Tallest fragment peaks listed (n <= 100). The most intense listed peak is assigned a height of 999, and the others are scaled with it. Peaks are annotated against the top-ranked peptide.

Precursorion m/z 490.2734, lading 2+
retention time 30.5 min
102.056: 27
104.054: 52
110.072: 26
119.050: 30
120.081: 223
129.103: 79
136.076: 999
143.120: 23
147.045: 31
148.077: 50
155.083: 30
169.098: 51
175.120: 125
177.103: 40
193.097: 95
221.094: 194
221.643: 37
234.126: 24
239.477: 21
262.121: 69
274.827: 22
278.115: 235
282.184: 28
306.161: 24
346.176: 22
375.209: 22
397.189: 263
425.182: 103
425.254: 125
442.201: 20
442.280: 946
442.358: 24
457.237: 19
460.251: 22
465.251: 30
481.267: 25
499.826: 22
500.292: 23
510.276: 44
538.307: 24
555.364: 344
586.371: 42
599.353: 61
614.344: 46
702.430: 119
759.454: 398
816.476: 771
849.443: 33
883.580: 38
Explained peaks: 175.120 (y1 +R); 442.280 (y4 +PGI); 221.643 (y4++); 555.364 (y5 +I); 702.430 (y6 +F); 759.454 (y7 +G); 816.476 (y8 +G); 221.094 (b2 +YG); 278.115 (b3 +G); 425.182 (b4 +F); 425.254 (y4-NH3); 193.097 (a2); 397.189 (a4); 481.267 (p-H2O++); 155.083 (int(PG)); 262.121 (int(GGF)); 120.081 (imm F); 136.076 (imm Y)
Call: YGGFIPGIR, 99%
Modified residues: none
Molecular formula: C47H70N12O11
Calculated mass: 978.5287 Da
Mass error: +3.6 ppm
Explained intensity: 83%
Cleavages seen: 6 of 8

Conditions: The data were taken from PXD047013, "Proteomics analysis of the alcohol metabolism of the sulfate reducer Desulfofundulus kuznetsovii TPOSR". The biological source of the sample is Desulfofundulus sp. TPOSR. Recorded for this sample: strain: TPOSR (DSM 110707); genome: GCF_011393055.1; material: cells; treatment: lactate (20 mM) as electron donor; time: mid-exponential phase. Proteolysis: trypsin. The spectra come from Orbitrap Exploris 480, and fragmentation was by HCD.